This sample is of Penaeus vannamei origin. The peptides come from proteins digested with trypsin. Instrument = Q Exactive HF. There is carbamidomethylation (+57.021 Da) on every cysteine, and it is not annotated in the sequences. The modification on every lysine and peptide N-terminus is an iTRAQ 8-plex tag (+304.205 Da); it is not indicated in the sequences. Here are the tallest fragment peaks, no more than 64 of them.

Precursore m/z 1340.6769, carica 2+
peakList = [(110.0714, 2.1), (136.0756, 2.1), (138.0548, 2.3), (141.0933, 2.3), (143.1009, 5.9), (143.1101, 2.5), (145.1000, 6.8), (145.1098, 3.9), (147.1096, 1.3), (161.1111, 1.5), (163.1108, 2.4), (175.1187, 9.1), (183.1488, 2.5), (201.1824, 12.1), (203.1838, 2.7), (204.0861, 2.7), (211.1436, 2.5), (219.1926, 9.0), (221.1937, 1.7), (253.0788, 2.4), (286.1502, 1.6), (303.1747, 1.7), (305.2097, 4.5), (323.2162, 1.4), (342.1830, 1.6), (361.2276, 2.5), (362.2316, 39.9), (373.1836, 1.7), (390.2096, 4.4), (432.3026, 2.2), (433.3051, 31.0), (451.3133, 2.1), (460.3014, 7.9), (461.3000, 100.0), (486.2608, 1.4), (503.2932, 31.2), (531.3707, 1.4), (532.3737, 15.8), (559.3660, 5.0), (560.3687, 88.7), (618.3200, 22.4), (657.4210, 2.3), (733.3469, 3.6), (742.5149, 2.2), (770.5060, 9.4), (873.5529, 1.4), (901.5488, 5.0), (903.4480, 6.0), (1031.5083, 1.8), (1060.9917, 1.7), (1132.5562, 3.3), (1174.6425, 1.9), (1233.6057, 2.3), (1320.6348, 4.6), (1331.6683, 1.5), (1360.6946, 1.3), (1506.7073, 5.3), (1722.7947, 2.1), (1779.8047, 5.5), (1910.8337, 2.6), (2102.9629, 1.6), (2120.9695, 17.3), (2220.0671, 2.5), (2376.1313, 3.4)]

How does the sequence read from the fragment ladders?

The precursor ion (m/z 1340.6769, charge 2+) has a neutral mass of 2679.339 Da.

Take water plus a proton (19.018) as the start and read the y series from the C-terminus:
y1 175.1187: +156.1009 = R
y2 303.1747: +128.0560 = Q
y3 390.2096: +87.0349 = S
y4 503.2932: +113.0836 = L/I
y5 618.3200: +115.0268 = D
y6 733.3469: +115.0269 = D
y8 903.4480: +170.1011 = a gap that fits A + V, or G + L/I (order open)
y9 1031.5083: +128.0603 = Q
y10 1132.5562: +101.0479 = T
y11 1233.6057: +101.0495 = T
y12 1320.6348: +87.0291 = S
y ion 1506.7073: +186.0725 = a gap that fits W, or A + D, or E + G (order open)
y ion 1722.7947: +216.0874 = a gap that fits D + T, or E + S (order open)
y ion 1779.8047: +57.0100 = G
y ion 1910.8337: +131.0290 = M
y ion 2120.9695: +210.1358 = a gap that fits L/I + P (order open)
Delta (MH+ - last y): 559.38 = a gap that fits R + V, after taking off the terminal +304.21 (order open)

b ladder, starting at 1.007 for a proton, read from the N-terminus:
b1 362.2316: +361.2243 = G with the terminal +304.21
b2 461.3000: +99.0684 = V
b3 560.3687: +99.0687 = V
b4 657.4210: +97.0523 = P
b5 770.5060: +113.0850 = L/I
b6 901.5488: +131.0428 = M
b ion 1174.6425: +273.0937 = a gap that fits S + W (order open)
b ion 1360.6946: +186.0521 = a gap that fits A + D, or E + G (order open)

Result: GVVPLMG[gap 216.0874][gap 186.0521]STTQ[gap 170.1011]DDLSQR, incomplete where a mass is shown. Any L could be I.

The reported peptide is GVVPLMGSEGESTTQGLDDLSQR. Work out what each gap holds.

- SE: calculated 216.075, observed 216.0874
- GE: calculated 186.064, observed 186.0521
- GL: calculated 170.106, observed 170.1011
Calculated mass 2679.333 Da; observed 2679.339 Da.

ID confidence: 0.99
Peak assignments:
175.1187	y1
183.1488	PL-CO internal
211.1436	PL internal
286.1502	y2-NH3
303.1747	y2
305.2097	intact tag
342.1830	PLM internal
362.2316	b1
373.1836	y3-NH3
390.2096	y3
433.3051	a2
461.3000	b2
486.2608	y4-NH3
503.2932	y4
532.3737	a3
560.3687	b3
618.3200	y5
657.4210	b4
733.3469	y6
742.5149	a5
770.5060	b5
873.5529	a6
901.5488	b6
903.4480	y8
1031.5083	y9
1060.9917	y20++
1132.5562	y10
1174.6425	b9
1233.6057	y11
1320.6348	y12
1331.6683	precursor-H2O++
1360.6946	b11
1506.7073	y14
1722.7947	y16
1779.8047	y17
1910.8337	y18
2102.9629	y20-H2O
2120.9695	y20
2220.0671	y21